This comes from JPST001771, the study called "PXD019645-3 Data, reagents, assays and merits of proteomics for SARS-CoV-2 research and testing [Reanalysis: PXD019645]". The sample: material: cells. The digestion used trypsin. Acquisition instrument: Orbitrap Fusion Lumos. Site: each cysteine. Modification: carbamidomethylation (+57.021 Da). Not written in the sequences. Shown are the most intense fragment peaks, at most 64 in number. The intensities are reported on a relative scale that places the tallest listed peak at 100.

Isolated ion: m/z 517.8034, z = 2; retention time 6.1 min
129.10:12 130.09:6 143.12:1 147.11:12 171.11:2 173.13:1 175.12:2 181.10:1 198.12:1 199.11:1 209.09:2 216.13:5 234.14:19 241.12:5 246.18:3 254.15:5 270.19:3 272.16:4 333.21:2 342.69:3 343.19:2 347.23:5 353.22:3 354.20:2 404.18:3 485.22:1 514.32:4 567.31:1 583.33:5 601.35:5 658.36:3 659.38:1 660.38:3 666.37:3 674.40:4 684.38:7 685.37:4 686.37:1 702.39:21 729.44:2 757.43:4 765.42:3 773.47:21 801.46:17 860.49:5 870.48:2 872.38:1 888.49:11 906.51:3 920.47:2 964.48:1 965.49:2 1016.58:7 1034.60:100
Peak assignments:
- 147.11: y1
- 234.14: y2
- 333.21: y3
- 765.42: y7
- 270.19: b2
- 514.32: b4
- 601.35: b5
- 702.39: b6
- 801.46: b7
- 888.49: b8
- 129.10: y1-H2O
- 130.09: y1-NH3
- 216.13: y2-H2O
- 860.49: y8-H2O
- 583.33: b5-H2O
- 684.38: b6-H2O
- 685.37: b6-NH3
- 342.69: b6-H2O(2+)
- 343.19: b6-NH3(2+)
- 870.48: b8-H2O
- 674.40: a6
- 773.47: a7
- 1034.60: parent
Proposed sequence: RLPFSTVSK
How sure: secure
Formula: C47H79N13O13 | Error: +0.2 ppm | Cleavages seen: 6 of 8 | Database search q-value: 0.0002 | Neutral mass: 1033.592 Da